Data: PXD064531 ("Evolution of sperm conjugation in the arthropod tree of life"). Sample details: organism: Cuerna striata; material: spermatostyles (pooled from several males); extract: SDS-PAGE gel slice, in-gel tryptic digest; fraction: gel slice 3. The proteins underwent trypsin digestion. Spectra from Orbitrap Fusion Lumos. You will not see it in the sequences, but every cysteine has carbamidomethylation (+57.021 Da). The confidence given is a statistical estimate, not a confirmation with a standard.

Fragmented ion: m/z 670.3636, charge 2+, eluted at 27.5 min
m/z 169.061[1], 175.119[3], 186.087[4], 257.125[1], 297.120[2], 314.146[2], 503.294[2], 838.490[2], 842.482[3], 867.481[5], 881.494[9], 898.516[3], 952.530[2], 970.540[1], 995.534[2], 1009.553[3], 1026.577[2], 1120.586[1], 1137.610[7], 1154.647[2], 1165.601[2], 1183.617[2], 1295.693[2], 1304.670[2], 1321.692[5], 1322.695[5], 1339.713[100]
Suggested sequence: GQQGAPVGRGTGVR
Reliability: high, 90%
Could also be: none close
Calculated monoisotopic mass: 1338.7116 Da; Bonds covered: 4 of 13; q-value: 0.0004; Residues the ladder does not order: G1-Q2, G4-A5, P6-V13
Matched peaks: b2-NH3+ = 169.061, y1+ = 175.119, b2+ = 186.087, int. QGA = 257.125, b3-NH3+ = 297.120, b3+ = 314.146, y9-NH3+ = 881.494, y9+ = 898.516, y10-NH3+ = 952.530, y11-NH3+ = 1009.553, y11+ = 1026.577, y12-NH3+ = 1137.610, y12+ = 1154.647, b13+ = 1165.601, precursor+ = 1339.713